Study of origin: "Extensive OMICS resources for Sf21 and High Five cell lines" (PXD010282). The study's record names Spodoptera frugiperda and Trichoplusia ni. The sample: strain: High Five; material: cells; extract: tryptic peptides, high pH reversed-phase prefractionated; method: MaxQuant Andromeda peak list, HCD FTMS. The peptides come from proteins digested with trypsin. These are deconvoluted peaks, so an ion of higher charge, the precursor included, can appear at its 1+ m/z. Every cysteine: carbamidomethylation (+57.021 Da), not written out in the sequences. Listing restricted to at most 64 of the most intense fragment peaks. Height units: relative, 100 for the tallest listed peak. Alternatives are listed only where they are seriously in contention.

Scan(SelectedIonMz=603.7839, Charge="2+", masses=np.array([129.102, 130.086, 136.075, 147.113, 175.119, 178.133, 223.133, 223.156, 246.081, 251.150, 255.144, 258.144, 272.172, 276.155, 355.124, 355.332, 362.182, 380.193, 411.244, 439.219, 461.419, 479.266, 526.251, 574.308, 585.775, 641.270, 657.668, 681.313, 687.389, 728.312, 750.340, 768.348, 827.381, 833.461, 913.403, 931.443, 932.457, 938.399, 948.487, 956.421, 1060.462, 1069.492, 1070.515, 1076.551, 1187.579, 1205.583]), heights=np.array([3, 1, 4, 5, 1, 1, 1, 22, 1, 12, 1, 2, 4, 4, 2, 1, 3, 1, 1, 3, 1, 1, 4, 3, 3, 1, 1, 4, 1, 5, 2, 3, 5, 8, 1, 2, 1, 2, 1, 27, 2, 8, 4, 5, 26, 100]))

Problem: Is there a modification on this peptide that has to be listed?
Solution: The answer is no.

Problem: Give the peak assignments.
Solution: y8+ (956.421), a2+ (223.156), b2+ (251.150), y9+ (1069.492), y7+ (827.381), y1+ (147.113), y6+ (728.312), b6+ (681.313), Y immonium (136.075), y4+ (526.251), y2+ (276.155), y1-H2O+ (129.102), b3-H2O+ (362.182), b7+ (768.348), y3+ (439.219), y8-H2O+ (938.399), y2-H2O+ (258.144), b9+ (1060.462), b7-H2O+ (750.340), y1-NH3+ (130.086), b3+ (380.193), b4+ (479.266), b8-H2O+ (913.403), y5+ (641.270)

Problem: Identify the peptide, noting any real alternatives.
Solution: HIEVSDSYEK
Probability correct: 99%

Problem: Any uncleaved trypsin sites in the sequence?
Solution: None.

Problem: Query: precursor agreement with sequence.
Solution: Theoretical m/z = 603.7855, thus error = -2.6 ppm.